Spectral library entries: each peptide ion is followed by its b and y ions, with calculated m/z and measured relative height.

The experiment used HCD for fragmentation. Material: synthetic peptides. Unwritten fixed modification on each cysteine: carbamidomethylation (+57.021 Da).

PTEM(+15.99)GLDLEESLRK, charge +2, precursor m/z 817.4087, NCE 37
147.1128 -- 7 y1
199.1077 -- 40 b2
303.2139 -- 15 y2
328.1503 -- 35 b3
416.2980 -- 4 y3
475.1857 -- 14 b4
503.3300 -- 35 y4
632.3726 -- 42 y5
653.8372 -- 12 y11 2+
718.3585 -- 5 y12 2+
760.3182 -- 7 b7
761.4152 -- 40 y6
768.8823 -- 7 y13 2+
874.4993 -- 96 y7
989.5262 -- 94 y8
1102.6102 -- 25 y9
1159.6317 -- 100 y10
1306.6671 -- 17 y11

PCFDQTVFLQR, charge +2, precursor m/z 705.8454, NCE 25
175.1190 -- 12 y1
258.0907 -- 78 b2
303.1775 -- 17 y2
405.1591 -- 17 b3
416.2616 -- 19 y3
520.1860 -- 36 b4
563.3300 -- 45 y4
657.3190 -- 25 y10 2+
662.3984 -- 23 y5
749.2923 -- 7 b6
763.4461 -- 35 y6
848.3607 -- 9 b7
891.5047 -- 43 y7
995.4291 -- 6 b8
1006.5316 -- 43 y8
1108.5132 -- 5 b9
1153.6000 -- 100 y9
1236.5718 -- 4 b10
1313.6307 -- 25 y10

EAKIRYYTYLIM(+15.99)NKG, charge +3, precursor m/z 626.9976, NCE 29
201.0870 -- 9 b2
204.1343 -- 31 y2
289.6520 -- 8 y5 2+
318.1772 -- 30 y3
346.1940 -- 11 y6 2+
381.2189 -- 5 b6 2+
427.7257 -- 12 y7 2+
442.2660 -- 8 b4
462.7505 -- 5 b7 2+
465.2126 -- 62 y4
513.2744 -- 11 b8 2+
578.2966 -- 100 y5
594.8060 -- 20 b9 2+
651.3481 -- 35 b10 2+
691.3807 -- 64 y6
707.8901 -- 15 b11 2+
719.3634 -- 22 y11 2+
775.9054 -- 36 y12 2+
781.4078 -- 11 b12 2+
838.4293 -- 8 b13 2+
839.9529 -- 30 y13 2+
854.4440 -- 41 y7
875.4714 -- 5 y14 2+
924.4938 -- 7 b7
955.4918 -- 17 y8
1025.5415 -- 12 b8
1188.6047 -- 12 b9
1301.6888 -- 11 b10
1414.7729 -- 4 b11

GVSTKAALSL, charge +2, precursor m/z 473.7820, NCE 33
132.1019 -- 88 y1
157.0972 -- 36 b2
219.1339 -- 100 y2
244.1292 -- 6 b3
332.2180 -- 2 y3
345.1768 -- 3 b4
473.2718 -- 10 b5
474.2922 -- 7 y5
602.3872 -- 11 y6
615.3461 -- 36 b7
703.4349 -- 8 y7
728.4301 -- 41 b8
790.4669 -- 29 y8
815.4622 -- 20 b9

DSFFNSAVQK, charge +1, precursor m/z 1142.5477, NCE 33
147.1128 -- 17 y1
203.0663 -- 10 b2
275.1714 -- 73 y2
350.1347 -- 92 b3
374.2398 -- 100 y3
445.2769 -- 92 y4
497.2031 -- 47 b4
532.3090 -- 98 y5
611.2460 -- 32 b5
646.3519 -- 62 y6
698.2780 -- 67 b6
769.3151 -- 60 b7
793.4203 -- 43 y7
868.3835 -- 27 b8
940.4887 -- 17 y8
996.4421 -- 7 b9
1027.5208 -- 29 y9

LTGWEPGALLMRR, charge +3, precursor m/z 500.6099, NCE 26
175.1190 -- 1 y1
215.1390 -- 11 b2
457.2737 -- 18 y8 2+
521.7949 -- 11 y9 2+
575.3446 -- 1 y4
587.2824 -- 1 b5
614.8346 -- 9 y10 2+
643.3453 -- 100 y11 2+
693.8691 -- 41 y12 2+
913.5400 -- 1 y8

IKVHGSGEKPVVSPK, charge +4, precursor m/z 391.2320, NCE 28
147.1128 -- 12 y1
239.6604 -- 6 b4 2+
242.1863 -- 4 b2
244.1656 -- 34 y2
313.6972 -- 62 y6 2+
331.1976 -- 20 y3
345.1978 -- 3 b10 3+
377.7447 -- 4 y7 2+
378.2206 -- 4 b11 3+
404.7192 -- 7 b8 2+
407.8911 -- 21 y12 3+
430.2660 -- 26 y4
440.2541 -- 4 b13 3+
440.9138 -- 40 y13 3+
468.7667 -- 11 b9 2+
470.7767 -- 5 y9 2+
483.6122 -- 100 y14 3+
514.2928 -- 8 y10 2+
529.3344 -- 12 y5
542.8035 -- 33 y11 2+
611.3329 -- 30 y12 2+
626.3872 -- 58 y6
659.8775 -- 4 b13 2+
660.8671 -- 13 y13 2+
808.4312 -- 11 b8